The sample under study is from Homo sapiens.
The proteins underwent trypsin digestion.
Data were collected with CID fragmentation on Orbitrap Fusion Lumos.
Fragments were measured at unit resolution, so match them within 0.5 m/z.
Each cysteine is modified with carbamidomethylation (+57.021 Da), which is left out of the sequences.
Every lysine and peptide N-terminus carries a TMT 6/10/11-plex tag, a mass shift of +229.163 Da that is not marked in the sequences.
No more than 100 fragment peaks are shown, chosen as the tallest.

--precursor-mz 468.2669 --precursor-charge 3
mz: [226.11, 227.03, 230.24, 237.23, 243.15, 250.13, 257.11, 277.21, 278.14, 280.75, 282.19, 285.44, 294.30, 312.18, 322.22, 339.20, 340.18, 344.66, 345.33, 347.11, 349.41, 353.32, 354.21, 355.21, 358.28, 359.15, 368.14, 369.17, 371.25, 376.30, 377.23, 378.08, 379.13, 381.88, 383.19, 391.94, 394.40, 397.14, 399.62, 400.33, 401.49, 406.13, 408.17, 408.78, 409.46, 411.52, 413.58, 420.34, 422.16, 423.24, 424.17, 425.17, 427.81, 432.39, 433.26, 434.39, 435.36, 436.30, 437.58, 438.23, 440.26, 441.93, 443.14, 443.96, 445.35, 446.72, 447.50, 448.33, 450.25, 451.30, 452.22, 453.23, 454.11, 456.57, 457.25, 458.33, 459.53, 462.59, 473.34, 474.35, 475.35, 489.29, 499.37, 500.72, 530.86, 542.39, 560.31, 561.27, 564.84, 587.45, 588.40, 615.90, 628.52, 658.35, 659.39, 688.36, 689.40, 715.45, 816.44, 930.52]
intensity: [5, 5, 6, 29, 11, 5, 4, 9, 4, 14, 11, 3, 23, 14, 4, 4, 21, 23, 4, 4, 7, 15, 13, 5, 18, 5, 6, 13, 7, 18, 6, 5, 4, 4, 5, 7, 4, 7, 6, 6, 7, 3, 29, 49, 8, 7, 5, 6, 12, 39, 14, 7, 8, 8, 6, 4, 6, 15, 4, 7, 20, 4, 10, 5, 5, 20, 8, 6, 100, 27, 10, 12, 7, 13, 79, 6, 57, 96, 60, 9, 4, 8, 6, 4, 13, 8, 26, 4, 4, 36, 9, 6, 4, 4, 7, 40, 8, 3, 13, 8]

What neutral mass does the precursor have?
The neutral mass is 1401.779 Da, from (m/z − 1.00728) × 3.

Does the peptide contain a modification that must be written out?
Modifications to report: none.

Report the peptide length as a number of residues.
The peptide is 8 residues long.

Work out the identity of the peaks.
376.30 y1
473.34 y2
237.23 y2^2+
587.45 y3
294.30 y3^2+
715.45 y4
422.16 y5^2+
489.29 b2
560.31 b3
688.36 b4
344.66 b4^2+
816.44 b5
408.78 b5^2+
930.52 b6
358.28 b1 or y4^2+
462.59 prec-H2O^3+
377.23 y1 13C
474.35 y2 13C
561.27 b3 13C
588.40 y3 13C
689.40 b4 13C

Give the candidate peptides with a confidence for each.
QMAQQNPK
Chance of being right: 99%

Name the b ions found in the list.
b2, b3, b4, b5 and b6.

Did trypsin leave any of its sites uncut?
Zero.

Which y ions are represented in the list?
y1, y2, y3, y4 and y5.